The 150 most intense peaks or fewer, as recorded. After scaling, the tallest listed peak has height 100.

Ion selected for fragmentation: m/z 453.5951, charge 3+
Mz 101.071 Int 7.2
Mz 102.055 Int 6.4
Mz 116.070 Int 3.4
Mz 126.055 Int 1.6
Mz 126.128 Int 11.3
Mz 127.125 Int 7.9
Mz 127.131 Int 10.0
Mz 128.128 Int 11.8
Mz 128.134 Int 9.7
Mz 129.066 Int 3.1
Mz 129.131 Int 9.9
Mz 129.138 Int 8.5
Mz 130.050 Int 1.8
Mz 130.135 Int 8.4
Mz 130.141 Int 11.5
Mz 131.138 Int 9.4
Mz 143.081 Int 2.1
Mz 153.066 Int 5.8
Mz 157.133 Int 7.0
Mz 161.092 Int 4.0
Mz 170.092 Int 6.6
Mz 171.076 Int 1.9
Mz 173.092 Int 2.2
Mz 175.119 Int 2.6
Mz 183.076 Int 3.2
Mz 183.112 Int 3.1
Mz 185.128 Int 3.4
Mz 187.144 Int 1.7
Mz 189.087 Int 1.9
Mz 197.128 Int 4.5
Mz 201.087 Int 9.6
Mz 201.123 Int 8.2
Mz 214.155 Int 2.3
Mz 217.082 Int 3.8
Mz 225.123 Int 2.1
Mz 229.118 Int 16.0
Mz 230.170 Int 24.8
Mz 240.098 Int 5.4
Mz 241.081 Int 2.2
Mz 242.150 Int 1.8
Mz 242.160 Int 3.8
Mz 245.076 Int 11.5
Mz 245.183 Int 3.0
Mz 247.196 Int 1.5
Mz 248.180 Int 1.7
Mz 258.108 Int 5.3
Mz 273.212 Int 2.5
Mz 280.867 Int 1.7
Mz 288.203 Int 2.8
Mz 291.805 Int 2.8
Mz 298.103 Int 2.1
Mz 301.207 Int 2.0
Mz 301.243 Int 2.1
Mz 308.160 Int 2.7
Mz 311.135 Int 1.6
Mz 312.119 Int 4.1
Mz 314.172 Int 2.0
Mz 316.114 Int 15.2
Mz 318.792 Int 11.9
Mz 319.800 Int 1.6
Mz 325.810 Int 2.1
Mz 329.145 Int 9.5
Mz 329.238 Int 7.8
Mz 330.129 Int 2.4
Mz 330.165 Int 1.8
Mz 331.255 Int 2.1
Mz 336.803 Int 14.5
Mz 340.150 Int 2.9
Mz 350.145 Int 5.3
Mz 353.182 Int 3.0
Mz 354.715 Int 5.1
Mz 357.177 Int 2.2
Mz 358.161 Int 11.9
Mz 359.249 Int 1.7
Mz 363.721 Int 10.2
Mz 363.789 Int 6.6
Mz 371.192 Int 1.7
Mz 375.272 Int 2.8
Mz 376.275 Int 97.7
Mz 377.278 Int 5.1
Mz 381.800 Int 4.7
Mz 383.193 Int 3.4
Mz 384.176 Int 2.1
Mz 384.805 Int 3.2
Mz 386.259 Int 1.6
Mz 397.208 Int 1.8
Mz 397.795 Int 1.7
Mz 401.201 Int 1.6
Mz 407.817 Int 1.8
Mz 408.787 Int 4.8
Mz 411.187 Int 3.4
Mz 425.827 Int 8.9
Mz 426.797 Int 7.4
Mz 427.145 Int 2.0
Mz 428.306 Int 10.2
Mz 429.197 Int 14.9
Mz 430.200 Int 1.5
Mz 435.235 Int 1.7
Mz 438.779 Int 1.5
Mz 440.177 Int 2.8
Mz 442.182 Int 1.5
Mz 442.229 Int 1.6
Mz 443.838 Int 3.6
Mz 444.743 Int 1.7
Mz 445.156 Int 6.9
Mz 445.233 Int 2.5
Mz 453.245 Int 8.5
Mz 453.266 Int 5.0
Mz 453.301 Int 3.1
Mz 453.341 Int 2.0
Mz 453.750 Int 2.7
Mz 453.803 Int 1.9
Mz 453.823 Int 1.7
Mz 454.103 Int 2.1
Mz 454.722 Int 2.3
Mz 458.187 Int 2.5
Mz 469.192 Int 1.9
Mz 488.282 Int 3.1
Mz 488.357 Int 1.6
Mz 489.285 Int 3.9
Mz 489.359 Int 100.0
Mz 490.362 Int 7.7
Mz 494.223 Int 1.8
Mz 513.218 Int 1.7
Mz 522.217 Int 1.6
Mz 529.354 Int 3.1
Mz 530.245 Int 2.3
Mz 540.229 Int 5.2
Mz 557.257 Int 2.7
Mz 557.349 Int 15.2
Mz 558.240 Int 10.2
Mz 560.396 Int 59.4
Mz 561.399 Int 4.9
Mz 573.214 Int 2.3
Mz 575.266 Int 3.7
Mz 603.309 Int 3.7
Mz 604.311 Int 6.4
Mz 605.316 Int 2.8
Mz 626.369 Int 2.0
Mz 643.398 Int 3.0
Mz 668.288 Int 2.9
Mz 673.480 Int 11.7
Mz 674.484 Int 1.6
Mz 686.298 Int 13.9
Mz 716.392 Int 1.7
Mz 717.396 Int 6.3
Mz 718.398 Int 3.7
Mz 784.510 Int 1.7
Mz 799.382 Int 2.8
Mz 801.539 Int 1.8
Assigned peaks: 376.275 is y1 +K[TMT6plex] | 489.359 is y2 +L | 245.183 is y2++ | 560.396 is y3 +A | 673.480 is y4 +L | 801.539 is y5 +Q | 229.118 is b2 +LD | 358.161 is b3 +E | 429.197 is b4 +A | 558.240 is b5 +E | 686.298 is b6 +Q | 799.382 is b7 +L | 359.249 is y1-NH3 | 784.510 is y5-NH3 | 340.150 is b3-H2O | 411.187 is b4-H2O | 540.229 is b5-H2O | 668.288 is b6-H2O | 201.123 is a2 | 330.165 is a3 | 401.201 is a4 | 530.245 is a5 | 157.133 is internal-LA-CO | 173.092 is internal-EA-CO | 183.076 is internal-EA-H2O | 185.128 is internal-LA | 201.087 is internal-EA | 214.155 is internal-QL-CO | 217.082 is internal-DE-CO | 240.098 is internal-EQ-H2O | 242.150 is internal-QL | 245.076 is internal-DE | 258.108 is internal-EQ | 298.103 is internal-DEA-H2O | 311.135 is internal-AEQ-H2O | 312.119 is internal-EAE-H2O | 316.114 is internal-DEA | 329.145 is internal-AEQ | 330.129 is internal-EAE | 353.182 is internal-EQL-H2O | 371.192 is internal-EQL | 442.229 is internal-AEQL | 445.156 is internal-DEAE | 458.187 is internal-EAEQ | 101.071 is Imm-Q | 102.055 is Imm-E | 230.170 is intact tag | 126.128 is reporter | 127.125 is reporter | 127.131 is reporter | 128.128 is reporter | 128.134 is reporter | 129.131 is reporter | 129.138 is reporter | 130.135 is reporter | 130.141 is reporter | 131.138 is reporter | 377.278 is y1 isotope | 430.200 is b4 isotope | 490.362 is y2 isotope | 561.399 is y3 isotope | 674.484 is y4 isotope
Candidate: LDEAEQLALK[TMT6plex]
Confidence in the match: 0.50
Other candidates: LDEAEQIALK[TMT6plex] (0.50)
The sequence fits with Ile and with Leu.
Measured neutral mass: 1357.763 Da

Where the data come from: Origin (species): Mus musculus. Experimental condition: strain: C57BL/6J; material: quadriceps muscle; extract: TiO2 phosphopeptide enrichment (acetyl-lysine flow-through); sex: female; mixed groups: young, aged, aged + Corylin, pooled reference. Digestion protease: trypsin. The spectra were recorded on Orbitrap Fusion Lumos.